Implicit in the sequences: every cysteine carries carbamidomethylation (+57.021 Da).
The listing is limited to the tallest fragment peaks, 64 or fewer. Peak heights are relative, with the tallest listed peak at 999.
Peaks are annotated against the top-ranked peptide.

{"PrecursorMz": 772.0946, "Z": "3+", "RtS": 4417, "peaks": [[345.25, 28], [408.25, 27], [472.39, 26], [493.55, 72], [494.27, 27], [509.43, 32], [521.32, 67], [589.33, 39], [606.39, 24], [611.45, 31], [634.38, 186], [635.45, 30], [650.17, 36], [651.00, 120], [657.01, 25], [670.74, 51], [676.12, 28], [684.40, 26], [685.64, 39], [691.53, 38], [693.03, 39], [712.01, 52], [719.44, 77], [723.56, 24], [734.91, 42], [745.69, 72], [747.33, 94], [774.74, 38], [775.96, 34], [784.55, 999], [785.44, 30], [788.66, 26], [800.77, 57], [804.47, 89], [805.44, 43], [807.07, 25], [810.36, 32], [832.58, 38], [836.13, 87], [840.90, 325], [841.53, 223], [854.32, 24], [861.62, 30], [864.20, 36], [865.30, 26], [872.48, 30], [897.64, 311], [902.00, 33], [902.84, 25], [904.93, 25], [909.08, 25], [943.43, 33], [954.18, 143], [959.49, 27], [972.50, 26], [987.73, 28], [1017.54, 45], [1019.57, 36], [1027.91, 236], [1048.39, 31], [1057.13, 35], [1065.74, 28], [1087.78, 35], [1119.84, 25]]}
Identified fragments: 345.25 is y3 | 611.45 is y5 | 651.00 is y11^2 | 784.55 is y14^2 | 840.90 is y15^2 | 897.64 is y16^2 | 954.18 is y17^2 | 1027.91 is y18^2 | 408.25 is b3 | 521.32 is b4 | 634.38 is b5 | 804.47 is b7 | 635.45 is b5+i | 805.44 is b7+i
Putative peptide: FLFILLGPLGK[+27.9949]GQQYHEIGR (prob. 85%)
Monoisotopic mass: 2313.2634 Da
Error: -0.6 ppm
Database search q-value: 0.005

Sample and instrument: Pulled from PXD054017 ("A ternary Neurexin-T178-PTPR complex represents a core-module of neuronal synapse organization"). Species in the dataset: Mus musculus and Rattus norvegicus. Recorded for this sample: material: brain membrane fraction; treatment: affinity purification with anti-TAFA2; method: Orbitrap Elite, CID top10. Proteins were proteolysed with trypsin. The fragmentation method was CID. The fragment scans are low resolution (about ±0.5 m/z).